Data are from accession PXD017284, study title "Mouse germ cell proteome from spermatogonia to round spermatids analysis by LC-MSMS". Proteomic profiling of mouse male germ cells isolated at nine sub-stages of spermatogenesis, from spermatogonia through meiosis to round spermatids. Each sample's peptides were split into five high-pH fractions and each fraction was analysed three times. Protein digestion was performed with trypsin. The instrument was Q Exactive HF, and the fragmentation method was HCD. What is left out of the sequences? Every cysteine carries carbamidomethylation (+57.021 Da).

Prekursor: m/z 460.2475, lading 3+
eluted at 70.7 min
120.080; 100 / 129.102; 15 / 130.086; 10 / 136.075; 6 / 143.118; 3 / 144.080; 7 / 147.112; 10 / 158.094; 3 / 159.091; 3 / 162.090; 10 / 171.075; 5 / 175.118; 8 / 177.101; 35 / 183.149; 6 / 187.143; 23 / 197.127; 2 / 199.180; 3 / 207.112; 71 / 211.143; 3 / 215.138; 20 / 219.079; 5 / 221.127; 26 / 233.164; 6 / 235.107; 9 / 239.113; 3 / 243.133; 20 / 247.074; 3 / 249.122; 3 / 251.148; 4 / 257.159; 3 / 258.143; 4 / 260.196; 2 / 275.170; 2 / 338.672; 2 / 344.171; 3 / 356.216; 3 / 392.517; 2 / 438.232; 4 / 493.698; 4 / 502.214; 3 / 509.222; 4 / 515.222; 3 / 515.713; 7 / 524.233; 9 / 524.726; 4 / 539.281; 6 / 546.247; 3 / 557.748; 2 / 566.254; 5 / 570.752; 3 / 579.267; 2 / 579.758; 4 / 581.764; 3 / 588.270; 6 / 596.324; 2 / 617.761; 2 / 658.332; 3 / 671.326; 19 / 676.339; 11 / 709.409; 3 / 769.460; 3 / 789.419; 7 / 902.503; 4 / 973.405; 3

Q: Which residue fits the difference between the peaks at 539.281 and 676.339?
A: Gap: 137.058 | Match: histidine (H) | Residue mass: 137.059

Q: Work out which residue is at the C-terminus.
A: Residue: lysine (K).

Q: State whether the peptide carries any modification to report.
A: No modification to report.

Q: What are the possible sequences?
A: SFLEILHTYQK, probability 99%

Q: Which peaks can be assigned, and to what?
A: 120.080 (imm F) | 129.102 (y1-H2O) | 130.086 (y1-NH3) | 136.075 (imm Y) | 147.112 (y1) | 207.112 (a2) | 215.138 (internal-LE-CO) | 235.107 (b2) | 239.113 (internal-HT) | 243.133 (internal-LE) | 251.148 (internal-LH) | 257.159 (y2-H2O) | 258.143 (y2-NH3) | 275.170 (y2) | 338.672 (y5^2+) | 356.216 (internal-LEI) | 438.232 (y3) | 539.281 (y4) | 658.332 (y5-H2O) | 676.339 (y5) | 789.419 (y6) | 902.503 (y7)

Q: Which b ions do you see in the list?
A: b2.

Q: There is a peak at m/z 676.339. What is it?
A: m/z 676.339 is labelled y5, which refers to the last 5 residues (HTYQK), charge 1+.

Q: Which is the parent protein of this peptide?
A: Paired amphipathic helix protein Sin3b (Sin3b, Q62141), residues 177 to 187.